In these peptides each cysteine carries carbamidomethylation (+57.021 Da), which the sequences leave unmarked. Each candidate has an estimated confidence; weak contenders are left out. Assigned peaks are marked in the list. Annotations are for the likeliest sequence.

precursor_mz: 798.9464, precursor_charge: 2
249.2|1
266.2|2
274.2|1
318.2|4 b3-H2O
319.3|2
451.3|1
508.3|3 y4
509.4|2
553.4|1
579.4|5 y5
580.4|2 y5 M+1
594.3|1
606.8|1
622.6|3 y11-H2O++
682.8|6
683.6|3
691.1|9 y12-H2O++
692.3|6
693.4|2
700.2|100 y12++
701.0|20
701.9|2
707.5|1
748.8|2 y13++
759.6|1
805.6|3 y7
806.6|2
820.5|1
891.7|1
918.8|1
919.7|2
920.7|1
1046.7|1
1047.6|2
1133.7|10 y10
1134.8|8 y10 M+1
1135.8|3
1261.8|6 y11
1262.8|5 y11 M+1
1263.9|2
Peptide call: TPHQSQLLIAGYLR
Assignment confidence: 99%
Also possible: none close
Calculated monoisotopic mass: 1595.8784 Da
Matched intensity: 70%
Bond coverage: 7 of 13
Residues whose order the peaks leave open: S5-L7, G11-R14

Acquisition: The sample was prepared from Sus scrofa domesticus. Sample conditions: strain: Pietrain; material: epididymal spermatozoa; health: mature fertile; fraction: gel band 14; extract: SDS extraction, SDS-PAGE in-gel tryptic digest. The proteins underwent trypsin digestion. Instrument: LTQ Orbitrap Velos, CID. Fragment m/z values are accurate only to about 0.5.